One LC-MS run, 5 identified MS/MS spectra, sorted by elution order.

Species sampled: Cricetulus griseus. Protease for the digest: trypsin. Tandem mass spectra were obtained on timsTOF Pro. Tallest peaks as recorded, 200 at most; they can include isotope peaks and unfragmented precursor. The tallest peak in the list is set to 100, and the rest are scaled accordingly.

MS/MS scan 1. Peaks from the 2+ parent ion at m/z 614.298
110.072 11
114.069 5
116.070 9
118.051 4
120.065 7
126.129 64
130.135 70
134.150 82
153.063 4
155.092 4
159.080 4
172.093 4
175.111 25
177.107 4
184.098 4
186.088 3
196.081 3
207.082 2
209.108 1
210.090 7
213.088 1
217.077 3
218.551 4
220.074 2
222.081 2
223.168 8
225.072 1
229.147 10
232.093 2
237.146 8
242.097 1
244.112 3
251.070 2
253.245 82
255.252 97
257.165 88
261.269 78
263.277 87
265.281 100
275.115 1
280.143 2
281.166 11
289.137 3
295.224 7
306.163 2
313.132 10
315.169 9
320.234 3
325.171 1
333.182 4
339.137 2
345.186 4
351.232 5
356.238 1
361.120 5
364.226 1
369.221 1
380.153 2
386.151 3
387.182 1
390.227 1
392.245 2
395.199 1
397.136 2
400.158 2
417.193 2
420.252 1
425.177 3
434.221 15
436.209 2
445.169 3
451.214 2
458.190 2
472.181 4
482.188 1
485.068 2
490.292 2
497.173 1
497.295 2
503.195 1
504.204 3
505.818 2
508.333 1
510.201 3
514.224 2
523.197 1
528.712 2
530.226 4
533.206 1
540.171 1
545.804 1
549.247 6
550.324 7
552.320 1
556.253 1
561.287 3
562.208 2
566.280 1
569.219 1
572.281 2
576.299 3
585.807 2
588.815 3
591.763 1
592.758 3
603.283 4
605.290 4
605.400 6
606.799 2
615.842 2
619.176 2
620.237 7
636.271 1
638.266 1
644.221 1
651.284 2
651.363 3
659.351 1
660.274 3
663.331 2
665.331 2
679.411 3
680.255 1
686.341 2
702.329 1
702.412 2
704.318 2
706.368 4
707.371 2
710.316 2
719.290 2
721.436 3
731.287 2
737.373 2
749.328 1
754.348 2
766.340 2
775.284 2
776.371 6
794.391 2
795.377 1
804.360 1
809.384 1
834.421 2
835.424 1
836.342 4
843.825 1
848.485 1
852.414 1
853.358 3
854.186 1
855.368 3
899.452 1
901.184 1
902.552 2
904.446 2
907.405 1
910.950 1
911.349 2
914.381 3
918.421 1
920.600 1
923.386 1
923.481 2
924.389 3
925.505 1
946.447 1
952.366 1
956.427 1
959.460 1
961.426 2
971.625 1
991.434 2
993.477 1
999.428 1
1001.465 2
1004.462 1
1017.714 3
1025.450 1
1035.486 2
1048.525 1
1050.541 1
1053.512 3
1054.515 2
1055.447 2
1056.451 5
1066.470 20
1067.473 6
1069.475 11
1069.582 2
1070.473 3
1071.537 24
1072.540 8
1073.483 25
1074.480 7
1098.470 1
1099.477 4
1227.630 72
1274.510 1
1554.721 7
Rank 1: [TMTpro]-SSAEDQMR
Reliability: high, 90%
Modifications: a TMTpro tag on the N-terminus
Source protein: Nesprin-1 (Syne1, A0A9J7K3N8)
Location: 6278-6285
Precursor neutral mass: 1226.581 Da
Peak assignments: tag reporter at 126.129, tag reporter at 130.135, tag reporter at 134.150, y_2-NH3 at 289.137, y_2 at 306.163, b_1 at 392.245, y_3-NH3 at 417.193, y_3 at 434.221, y_4 at 549.247, b_3 at 550.324, p-H2O 2+ at 605.290, y_5-H2O at 660.274, y_6 at 749.328, b_5-H2O at 776.371, b_5 at 794.391, y_7 at 836.342, b_6-H2O at 904.446, b_7-H2O at 1035.486

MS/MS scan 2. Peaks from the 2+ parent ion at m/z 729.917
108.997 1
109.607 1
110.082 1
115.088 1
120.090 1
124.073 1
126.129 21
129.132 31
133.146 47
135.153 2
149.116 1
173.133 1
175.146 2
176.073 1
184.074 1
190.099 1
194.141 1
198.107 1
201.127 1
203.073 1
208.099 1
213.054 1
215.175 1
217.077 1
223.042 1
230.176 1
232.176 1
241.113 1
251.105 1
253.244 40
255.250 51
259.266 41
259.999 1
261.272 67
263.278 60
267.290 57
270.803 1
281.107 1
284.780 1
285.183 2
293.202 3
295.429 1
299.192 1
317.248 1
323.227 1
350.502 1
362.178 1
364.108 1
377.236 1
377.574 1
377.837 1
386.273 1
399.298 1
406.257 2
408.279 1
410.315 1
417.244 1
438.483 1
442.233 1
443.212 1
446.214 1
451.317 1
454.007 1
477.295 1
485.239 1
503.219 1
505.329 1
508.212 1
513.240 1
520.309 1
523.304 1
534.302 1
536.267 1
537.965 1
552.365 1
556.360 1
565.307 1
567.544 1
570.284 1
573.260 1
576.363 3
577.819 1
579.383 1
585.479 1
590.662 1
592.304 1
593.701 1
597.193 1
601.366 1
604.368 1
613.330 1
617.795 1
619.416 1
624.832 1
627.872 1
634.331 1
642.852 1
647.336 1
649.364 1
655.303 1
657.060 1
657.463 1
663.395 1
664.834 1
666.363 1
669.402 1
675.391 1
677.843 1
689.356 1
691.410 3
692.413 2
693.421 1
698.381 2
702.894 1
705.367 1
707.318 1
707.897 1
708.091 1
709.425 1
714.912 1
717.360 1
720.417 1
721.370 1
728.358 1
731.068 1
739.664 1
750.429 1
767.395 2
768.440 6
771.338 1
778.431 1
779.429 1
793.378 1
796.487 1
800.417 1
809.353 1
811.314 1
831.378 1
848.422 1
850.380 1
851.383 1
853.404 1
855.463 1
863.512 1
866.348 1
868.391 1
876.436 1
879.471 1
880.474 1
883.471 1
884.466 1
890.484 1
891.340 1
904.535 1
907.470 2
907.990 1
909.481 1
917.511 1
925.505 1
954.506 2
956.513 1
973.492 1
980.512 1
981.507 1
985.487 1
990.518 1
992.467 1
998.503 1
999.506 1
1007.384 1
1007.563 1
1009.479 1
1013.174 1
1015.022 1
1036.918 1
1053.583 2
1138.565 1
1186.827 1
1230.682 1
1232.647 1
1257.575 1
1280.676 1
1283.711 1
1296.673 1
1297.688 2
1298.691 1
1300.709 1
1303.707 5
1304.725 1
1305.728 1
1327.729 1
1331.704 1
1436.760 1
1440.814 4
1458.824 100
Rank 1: [TMTpro]-TVADSETK[TMTpro]
Reliability: high, 90%
Modifications: a TMTpro tag on the N-terminus and a TMTpro tag on K8
Precursor neutral mass: 1457.819 Da
Peak assignments: tag reporter at 126.129, tag reporter at 129.132, tag reporter at 133.146, tag reporter at 135.153, b_1 at 406.257, y_5 2+ at 442.233, y_1 at 451.317, b_2 at 505.329, y_2 at 552.365, b_3 at 576.363, y_3-H2O at 663.395, y_4-H2O at 750.429, y_4 at 768.440, b_5 at 778.431, b_5 iso1 at 779.429, a_6 at 879.471, a_6 iso1 at 880.474, y_5 at 883.471, b_6 at 907.470, y_6 at 954.506, b_7-H2O at 990.518, y_7 at 1053.583, p at 1458.824

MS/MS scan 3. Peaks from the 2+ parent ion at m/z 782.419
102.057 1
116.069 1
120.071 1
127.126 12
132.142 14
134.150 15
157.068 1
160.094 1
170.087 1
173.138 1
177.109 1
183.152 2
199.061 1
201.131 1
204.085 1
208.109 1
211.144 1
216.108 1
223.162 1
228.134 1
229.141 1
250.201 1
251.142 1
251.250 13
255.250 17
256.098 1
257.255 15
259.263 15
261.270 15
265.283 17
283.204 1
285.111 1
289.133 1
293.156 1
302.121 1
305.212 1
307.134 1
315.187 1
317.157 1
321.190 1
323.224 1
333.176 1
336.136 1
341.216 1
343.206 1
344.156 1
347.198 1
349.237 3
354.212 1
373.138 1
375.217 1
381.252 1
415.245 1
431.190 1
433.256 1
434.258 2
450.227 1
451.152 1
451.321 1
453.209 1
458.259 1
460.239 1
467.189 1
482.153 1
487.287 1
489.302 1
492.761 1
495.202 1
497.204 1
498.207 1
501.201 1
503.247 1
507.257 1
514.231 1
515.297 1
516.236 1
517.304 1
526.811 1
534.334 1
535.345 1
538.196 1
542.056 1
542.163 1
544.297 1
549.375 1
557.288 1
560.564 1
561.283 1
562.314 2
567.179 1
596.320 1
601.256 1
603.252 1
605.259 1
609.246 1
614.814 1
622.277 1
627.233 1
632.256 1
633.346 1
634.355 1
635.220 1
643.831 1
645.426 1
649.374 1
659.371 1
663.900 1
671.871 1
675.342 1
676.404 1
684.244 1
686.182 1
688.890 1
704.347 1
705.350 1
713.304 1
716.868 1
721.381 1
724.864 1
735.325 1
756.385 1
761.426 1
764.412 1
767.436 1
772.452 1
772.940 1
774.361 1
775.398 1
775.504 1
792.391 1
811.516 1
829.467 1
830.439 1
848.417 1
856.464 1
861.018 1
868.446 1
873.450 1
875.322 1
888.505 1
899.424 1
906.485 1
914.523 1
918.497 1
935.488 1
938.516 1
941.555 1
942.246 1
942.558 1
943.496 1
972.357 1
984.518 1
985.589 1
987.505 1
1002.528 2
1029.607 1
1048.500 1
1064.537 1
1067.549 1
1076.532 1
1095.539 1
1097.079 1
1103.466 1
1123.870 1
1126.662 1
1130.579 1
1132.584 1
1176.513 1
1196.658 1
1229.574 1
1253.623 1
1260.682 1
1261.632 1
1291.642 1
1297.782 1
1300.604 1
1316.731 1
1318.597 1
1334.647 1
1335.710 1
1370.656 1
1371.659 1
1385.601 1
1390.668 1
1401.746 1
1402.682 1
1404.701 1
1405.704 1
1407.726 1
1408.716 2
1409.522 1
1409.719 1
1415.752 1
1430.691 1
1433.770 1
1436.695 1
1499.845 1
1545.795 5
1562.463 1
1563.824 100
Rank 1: [TMTpro]-EQPLGLSSSGER
Reliability: high, 90%
Modifications: a TMTpro tag on the N-terminus
Precursor neutral mass: 1562.823 Da
Peak assignments: tag reporter at 127.126, tag reporter at 132.142, tag reporter at 134.150, cleaved tag at 305.212, y_3-NH3 at 344.156, y_4-NH3 at 431.190, b_1 at 434.258, y_10-H2O 2+ at 492.761, b_2-H2O at 544.297, y_11-NH3 2+ at 557.288, b_2 at 562.314, y_6-NH3 at 605.259, y_6 at 622.277, b_3 at 659.371, b_4 at 772.452, y_8-H2O at 774.361, y_8 at 792.391, b_5 at 829.467, y_10-H2O at 984.518, y_10 at 1002.528, b_7 at 1029.607, y_11 at 1130.579, b_10 at 1260.682, p at 1563.824

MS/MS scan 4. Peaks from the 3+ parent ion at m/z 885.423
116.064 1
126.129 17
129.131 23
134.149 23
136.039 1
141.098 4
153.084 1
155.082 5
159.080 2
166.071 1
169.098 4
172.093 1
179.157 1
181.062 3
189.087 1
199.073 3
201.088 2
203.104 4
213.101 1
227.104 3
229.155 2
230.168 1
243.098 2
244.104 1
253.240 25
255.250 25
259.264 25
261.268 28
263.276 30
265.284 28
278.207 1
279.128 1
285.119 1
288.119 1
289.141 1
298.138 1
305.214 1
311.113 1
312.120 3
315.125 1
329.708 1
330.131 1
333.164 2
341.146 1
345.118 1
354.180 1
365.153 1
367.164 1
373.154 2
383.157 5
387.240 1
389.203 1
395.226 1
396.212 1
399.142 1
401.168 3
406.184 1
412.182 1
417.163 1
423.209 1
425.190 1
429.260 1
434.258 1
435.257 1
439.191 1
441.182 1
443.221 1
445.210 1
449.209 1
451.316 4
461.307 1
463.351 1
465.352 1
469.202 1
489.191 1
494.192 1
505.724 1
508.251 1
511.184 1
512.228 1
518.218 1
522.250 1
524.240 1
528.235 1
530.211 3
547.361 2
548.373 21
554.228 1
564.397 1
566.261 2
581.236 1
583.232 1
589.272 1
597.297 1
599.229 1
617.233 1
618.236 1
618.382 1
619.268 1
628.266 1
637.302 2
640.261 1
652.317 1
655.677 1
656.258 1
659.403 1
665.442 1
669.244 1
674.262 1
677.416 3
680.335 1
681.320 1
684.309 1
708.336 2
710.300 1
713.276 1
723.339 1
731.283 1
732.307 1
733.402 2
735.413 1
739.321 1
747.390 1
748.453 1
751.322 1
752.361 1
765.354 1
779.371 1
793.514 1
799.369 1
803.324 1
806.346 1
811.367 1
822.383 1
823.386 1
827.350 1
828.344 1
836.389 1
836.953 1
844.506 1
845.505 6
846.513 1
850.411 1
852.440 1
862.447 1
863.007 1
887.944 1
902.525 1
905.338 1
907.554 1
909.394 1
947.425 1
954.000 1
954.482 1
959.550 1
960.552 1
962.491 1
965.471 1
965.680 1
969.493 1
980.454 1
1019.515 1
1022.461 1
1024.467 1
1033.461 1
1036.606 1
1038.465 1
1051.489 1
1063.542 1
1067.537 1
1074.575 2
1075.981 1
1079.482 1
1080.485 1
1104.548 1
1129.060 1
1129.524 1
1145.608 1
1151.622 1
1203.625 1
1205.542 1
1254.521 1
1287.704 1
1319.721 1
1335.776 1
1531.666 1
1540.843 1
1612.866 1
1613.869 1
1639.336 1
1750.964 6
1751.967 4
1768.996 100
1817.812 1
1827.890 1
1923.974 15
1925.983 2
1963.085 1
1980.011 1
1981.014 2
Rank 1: [Acetyl]-AESAESGGPPGAQDAAAADGGPAEPK[TMTpro]
Reliability: high, 90%
Modifications: acetylation on the N-terminus and a TMTpro tag on K26
Source protein: Ubiquilin 1 (Ubqln1, A0A8C2LS57)
Location: 2-27
Precursor neutral mass: 2653.247 Da
Peak assignments: tag reporter at 126.129, tag reporter at 129.131, tag reporter at 134.149, b_2 at 243.098, b_2 iso1 at 244.104, cleaved tag at 305.214, b_3-H2O at 312.120, b_3 at 330.131, b_4-H2O at 383.157, b_4 at 401.168, y_1 at 451.316, b_5 at 530.211, y_2 at 548.373, b_6-H2O at 599.229, b_7-H2O at 656.258, y_3-H2O at 659.403, b_7 at 674.262, y_3 at 677.416, b_8-H2O at 713.276, b_8 at 731.283, y_4 at 748.453, y_5 at 845.505, y_5 iso1 at 846.513, y_6 at 902.525, y_7 at 959.550, y_18 2+ at 962.491, y_20 2+ at 1019.515, y_8 at 1074.575, y_9 at 1145.608, y_18 at 1923.974
Apparently also in the isolation window: [TMTpro]-ELADENQTLK[TMTpro] (2+, m/z 885.00): b_3 at 618.382, b_4 at 733.402, y_4 at 793.514, b_5 at 862.447, y_5 at 907.554, b_7 at 1104.548, y_7 at 1151.622

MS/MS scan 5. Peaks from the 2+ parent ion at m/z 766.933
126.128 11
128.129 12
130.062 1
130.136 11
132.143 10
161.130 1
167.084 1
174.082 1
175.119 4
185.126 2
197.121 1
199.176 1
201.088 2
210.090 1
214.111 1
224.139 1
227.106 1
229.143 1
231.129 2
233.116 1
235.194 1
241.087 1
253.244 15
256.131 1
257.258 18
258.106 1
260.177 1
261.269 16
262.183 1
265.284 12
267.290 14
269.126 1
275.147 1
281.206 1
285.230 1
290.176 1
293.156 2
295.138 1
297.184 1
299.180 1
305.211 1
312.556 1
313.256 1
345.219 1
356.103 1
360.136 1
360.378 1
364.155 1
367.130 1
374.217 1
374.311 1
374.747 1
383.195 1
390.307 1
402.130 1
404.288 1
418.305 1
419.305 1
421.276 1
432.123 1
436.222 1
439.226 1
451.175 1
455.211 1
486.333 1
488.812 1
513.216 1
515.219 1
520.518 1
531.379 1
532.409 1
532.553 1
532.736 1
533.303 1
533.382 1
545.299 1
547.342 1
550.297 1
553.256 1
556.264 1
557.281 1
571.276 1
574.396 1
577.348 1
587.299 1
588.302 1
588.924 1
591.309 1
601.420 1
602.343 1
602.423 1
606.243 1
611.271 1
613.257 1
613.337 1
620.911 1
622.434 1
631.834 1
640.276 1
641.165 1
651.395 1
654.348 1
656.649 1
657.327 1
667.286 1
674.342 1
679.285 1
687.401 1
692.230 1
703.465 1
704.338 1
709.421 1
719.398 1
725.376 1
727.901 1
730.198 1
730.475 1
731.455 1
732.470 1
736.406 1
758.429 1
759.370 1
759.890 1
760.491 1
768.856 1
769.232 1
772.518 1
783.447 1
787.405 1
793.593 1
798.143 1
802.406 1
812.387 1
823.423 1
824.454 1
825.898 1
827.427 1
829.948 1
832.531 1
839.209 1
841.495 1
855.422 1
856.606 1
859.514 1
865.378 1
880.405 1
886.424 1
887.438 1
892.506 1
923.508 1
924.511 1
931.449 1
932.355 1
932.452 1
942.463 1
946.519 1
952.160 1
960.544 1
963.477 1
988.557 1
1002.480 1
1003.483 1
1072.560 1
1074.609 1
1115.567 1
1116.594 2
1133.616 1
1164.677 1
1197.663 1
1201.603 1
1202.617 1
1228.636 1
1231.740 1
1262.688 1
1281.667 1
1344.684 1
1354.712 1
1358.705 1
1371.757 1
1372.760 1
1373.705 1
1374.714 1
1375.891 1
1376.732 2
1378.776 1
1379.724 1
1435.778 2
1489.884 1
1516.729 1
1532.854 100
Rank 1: [TMTpro]-LLAEQEQLER
Reliability: high, 90%
Modifications: a TMTpro tag on the N-terminus
Source protein: Switch-associated protein 70 (Swap70, G3I801)
Location: 330-339
Precursor neutral mass: 1531.851 Da
Peak assignments: tag reporter at 126.128, tag reporter at 128.129, tag reporter at 130.136, tag reporter at 132.143, y_1 at 175.119, a_1 at 390.307, b_1 at 418.305, b_1 iso1 at 419.305, b_2 at 531.379, y_4 at 545.299, y_5-NH3 at 657.327, y_5 at 674.342, a_4 at 703.465, b_4 at 731.455, p-NH3 2+ at 758.429, y_6 at 802.406, b_5-H2O at 841.495, b_5 at 859.514, y_7 at 931.449, y_7 iso1 at 932.452, b_6 at 988.557, y_8 at 1002.480, y_8 iso1 at 1003.483, y_9 at 1115.567, p at 1532.854